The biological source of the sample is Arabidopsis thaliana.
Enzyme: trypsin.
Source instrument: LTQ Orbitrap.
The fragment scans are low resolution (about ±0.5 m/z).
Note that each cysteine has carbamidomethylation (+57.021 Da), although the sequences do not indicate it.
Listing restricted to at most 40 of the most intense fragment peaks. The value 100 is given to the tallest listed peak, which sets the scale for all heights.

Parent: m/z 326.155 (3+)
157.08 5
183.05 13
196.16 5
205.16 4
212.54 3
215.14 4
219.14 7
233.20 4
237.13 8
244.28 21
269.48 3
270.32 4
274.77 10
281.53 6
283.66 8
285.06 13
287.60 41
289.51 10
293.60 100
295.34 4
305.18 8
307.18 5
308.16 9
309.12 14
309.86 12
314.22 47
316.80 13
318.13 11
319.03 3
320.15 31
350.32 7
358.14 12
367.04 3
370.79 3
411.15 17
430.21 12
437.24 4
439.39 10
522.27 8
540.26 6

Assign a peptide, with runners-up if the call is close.
VHLSES(ph)PK (confidence 99%)

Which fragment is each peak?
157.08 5 ?
183.05 13 ?
196.16 5 ?
205.16 4 ?
212.54 3 ?
215.14 4 ?
219.14 7 ?
233.20 4 ?
237.13 8 b2
244.28 21 y2
269.48 3 ?
270.32 4 ?
274.77 10 b5-18^2
281.53 6 ?
283.66 8 b5^2
285.06 13 ?
287.60 41 ?
289.51 10 ?
293.60 100 p-98^3
295.34 4 ?
305.18 8 ?
307.18 5 ?
308.16 9 ?
309.12 14 ?
309.86 12 ?
314.22 47 y5^2
316.80 13 ?
318.13 11 b6-98^2
319.03 3 ?
320.15 31 p-18^3
350.32 7 b3
358.14 12 b6-18^2
367.04 3 ?
370.79 3 y6^2
411.15 17 y3
430.21 12 ?
437.24 4 b4
439.39 10 y7^2
522.27 8 ?
540.26 6 y4

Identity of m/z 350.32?
The ion b3 accounts for m/z 350.32: the first 3 residues (VHL), charge 1+.

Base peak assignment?
It is p-98^3 at m/z 293.60: the whole peptide after loss of phosphoric acid.

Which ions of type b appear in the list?
b2, b3, b4 and b5.

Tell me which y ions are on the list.
y2, y3, y4, y5, y6 and y7.